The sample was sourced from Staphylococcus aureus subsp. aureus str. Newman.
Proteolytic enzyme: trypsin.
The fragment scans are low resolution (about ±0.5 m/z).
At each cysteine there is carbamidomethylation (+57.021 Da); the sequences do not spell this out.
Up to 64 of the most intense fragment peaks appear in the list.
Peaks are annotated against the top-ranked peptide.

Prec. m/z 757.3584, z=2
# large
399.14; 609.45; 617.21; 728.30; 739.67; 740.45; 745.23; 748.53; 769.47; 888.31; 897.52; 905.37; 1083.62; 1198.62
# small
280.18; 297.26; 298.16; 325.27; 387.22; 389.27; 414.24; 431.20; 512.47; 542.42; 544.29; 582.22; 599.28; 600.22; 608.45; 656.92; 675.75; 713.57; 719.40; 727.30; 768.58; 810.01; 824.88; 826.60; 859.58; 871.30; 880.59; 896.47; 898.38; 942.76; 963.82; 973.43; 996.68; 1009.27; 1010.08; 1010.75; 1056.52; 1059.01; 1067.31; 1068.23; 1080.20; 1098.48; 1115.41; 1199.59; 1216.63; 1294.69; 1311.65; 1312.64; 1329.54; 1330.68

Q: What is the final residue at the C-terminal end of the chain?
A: Arginine, written R.

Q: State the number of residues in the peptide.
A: The peptide has 12 residues.

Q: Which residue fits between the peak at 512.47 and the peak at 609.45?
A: The peaks are 96.98 apart, matching proline (P) with residue mass 97.05.

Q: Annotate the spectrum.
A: [(280.18, "y2-H2O"), (298.16, "b3-H2O or y2"), (399.14, "y3"), (414.24, "b4-NH3"), (431.20, "b4"), (512.47, "y4"), (542.42, "y8(2+)"), (599.28, "b5-H2O"), (600.22, "b5-NH3"), (609.45, "y5"), (617.21, "b5"), (656.92, "y10(2+)"), (727.30, "b6-H2O"), (728.30, "b6-NH3"), (745.23, "b6"), (748.53, "parent-H2O(2+)"), (769.47, "y6"), (888.31, "b7-NH3"), (897.52, "y7"), (898.38, "y7 M+1"), (905.37, "b7"), (1083.62, "y8"), (1098.48, "b9-NH3"), (1115.41, "b9"), (1198.62, "y9"), (1216.63, "b10"), (1294.69, "y10-H2O"), (1311.65, "b11-H2O"), (1312.64, "y10"), (1329.54, "b11"), (1330.68, "b11 M+1")]

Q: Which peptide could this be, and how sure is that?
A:
* SNNDWQCPLTIR(+10) - very high

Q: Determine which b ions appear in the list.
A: b4, b5, b6, b7, b9, b10 and b11.

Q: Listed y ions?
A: y3, y4, y5, y6, y7, y8, y9 and y10.